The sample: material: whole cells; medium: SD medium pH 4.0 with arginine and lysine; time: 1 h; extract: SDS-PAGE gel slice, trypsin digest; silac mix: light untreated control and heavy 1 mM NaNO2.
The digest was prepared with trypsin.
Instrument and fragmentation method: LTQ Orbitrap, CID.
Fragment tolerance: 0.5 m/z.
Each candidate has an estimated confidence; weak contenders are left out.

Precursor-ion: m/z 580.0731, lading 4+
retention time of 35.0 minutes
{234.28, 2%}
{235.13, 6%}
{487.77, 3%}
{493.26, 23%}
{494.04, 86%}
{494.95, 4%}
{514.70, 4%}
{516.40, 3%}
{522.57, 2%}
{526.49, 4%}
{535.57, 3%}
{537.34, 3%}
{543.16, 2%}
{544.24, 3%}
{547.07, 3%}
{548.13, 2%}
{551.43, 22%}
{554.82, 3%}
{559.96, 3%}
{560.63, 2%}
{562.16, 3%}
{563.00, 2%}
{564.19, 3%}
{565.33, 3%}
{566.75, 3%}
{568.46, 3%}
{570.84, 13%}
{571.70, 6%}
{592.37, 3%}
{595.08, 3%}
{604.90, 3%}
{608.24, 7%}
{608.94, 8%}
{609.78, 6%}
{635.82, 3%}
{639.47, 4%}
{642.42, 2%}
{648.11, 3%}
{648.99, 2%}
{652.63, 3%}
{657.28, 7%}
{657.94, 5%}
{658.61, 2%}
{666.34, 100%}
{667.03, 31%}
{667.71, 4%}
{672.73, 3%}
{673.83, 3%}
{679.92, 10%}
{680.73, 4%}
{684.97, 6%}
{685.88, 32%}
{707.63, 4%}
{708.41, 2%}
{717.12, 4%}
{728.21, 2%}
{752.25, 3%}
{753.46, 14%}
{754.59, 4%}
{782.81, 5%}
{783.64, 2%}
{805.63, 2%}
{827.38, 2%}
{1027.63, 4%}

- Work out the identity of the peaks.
  235.13: a_2, 494.04: y_8(2+), 526.49: y_4, 551.43: y_9(2+), 639.47: y_5, 666.34: b_11(2+), 679.92: y_17-18(3+) or b_17-17(3+), 685.88: y_17(3+), 753.46: y_6, 754.59: y_6 M+1, 805.63: y_13(2+)

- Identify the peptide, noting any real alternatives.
  DFNQAK(+4)HEEIDTK(+4)NLYVIK(+4)
How sure: 0.99
Alternatives: nothing close

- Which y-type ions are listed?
  y4, y5, y6, y8, y9, y13 and y17.

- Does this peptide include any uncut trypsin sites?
  None were missed.

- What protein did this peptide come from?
  Small ribosomal subunit protein eS10A (RPS10A, Q08745), residues 26 to 44; it is shared, with other genes numbering 1.